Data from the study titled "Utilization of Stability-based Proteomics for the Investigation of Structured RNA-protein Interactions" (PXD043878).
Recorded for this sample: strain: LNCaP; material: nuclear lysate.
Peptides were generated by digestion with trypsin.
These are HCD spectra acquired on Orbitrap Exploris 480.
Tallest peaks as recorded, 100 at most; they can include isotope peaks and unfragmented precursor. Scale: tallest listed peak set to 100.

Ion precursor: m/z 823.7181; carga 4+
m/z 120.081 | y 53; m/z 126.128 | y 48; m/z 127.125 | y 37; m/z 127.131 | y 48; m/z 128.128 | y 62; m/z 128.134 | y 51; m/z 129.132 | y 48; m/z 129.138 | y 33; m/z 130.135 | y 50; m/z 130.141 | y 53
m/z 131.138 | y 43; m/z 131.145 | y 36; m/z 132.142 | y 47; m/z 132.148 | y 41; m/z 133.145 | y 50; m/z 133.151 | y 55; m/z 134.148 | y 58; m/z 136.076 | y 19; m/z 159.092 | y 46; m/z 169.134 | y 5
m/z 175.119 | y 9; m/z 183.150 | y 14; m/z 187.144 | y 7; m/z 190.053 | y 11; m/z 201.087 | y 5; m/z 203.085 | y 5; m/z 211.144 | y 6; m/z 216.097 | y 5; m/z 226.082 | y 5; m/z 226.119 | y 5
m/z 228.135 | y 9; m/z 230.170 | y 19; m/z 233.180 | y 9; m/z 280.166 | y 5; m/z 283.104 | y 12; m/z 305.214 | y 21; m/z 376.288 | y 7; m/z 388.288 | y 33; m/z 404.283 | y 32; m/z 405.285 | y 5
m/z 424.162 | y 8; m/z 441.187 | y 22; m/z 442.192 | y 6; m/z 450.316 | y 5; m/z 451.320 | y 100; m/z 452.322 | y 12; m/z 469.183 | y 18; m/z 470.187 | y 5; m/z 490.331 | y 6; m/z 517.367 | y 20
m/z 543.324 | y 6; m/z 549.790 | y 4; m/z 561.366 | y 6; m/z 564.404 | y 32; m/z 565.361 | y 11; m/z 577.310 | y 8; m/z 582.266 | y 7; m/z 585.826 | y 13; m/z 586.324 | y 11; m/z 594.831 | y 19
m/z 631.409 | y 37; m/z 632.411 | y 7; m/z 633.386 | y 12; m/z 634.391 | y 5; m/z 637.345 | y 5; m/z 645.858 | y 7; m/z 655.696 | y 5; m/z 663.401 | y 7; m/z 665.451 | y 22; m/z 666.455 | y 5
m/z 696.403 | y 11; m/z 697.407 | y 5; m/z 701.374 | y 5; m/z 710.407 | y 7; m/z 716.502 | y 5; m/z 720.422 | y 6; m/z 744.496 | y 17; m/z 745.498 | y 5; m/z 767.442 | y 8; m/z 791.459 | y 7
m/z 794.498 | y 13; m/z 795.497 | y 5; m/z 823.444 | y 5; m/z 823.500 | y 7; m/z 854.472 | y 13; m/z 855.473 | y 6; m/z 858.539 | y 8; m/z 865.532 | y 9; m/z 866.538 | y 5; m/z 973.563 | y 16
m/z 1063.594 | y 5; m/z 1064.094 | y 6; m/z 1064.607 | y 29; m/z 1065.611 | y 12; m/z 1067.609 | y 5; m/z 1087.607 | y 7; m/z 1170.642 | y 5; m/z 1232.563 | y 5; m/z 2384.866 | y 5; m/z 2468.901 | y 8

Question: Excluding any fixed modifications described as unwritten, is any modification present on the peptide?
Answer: Yes, a TMTpro tag on the N-terminus, a TMTpro tag on K12 and a TMTpro tag on K22.

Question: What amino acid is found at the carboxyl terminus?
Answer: Residue: lysine (K).

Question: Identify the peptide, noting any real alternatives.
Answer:
1. (tmtpro)-VINLNDNTFTEK(tmtpro)GAVAMAETLK(tmtpro) - very strong, 99%

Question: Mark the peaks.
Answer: 120.081 = immonium F, 126.128 = tag reporter, 127.125 = tag reporter, 127.131 = tag reporter, 128.128 = tag reporter, 128.134 = tag reporter, 129.132 = tag reporter, 129.138 = tag reporter, 130.135 = tag reporter, 130.141 = tag reporter, 131.138 = tag reporter, 131.145 = tag reporter, 132.142 = tag reporter, 132.148 = tag reporter, 133.145 = tag reporter, 133.151 = tag reporter, 134.148 = tag reporter, 228.135 = int(GAV), 305.214 = cleaved tag, 376.288 = a1, 404.283 = b1, 405.285 = b1 isotope, 451.320 = y1, 452.322 = y1 isotope, 517.367 = b2, 561.366 = int(K(tmtpro)GA), 564.404 = y2, 631.409 = b3, 632.411 = b3 isotope, 663.401 = int(TEK(tmtpro)), 665.451 = y3, 666.455 = y3 isotope, 716.502 = a4, 720.422 = int(TEK(tmtpro)G), 744.496 = b4, 745.498 = b4 isotope, 794.498 = y4, 795.497 = y4 isotope, 858.539 = b5, 865.532 = y5, 866.538 = y5 isotope, 973.563 = b6, 1063.594 = b14^2+, 1064.094 = b14^2+ isotope, 1067.609 = y7, 1087.607 = b7, 1170.642 = b8-H2O

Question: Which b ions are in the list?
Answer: b1, b2, b3, b4, b5, b6, b7 and b14.

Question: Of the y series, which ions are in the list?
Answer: y1, y2, y3, y4, y5 and y7.

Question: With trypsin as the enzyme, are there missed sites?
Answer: 1, after K12.

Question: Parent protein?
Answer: Ran GTPase-activating protein 1 (RANGAP1, P46060), residues 240 to 261.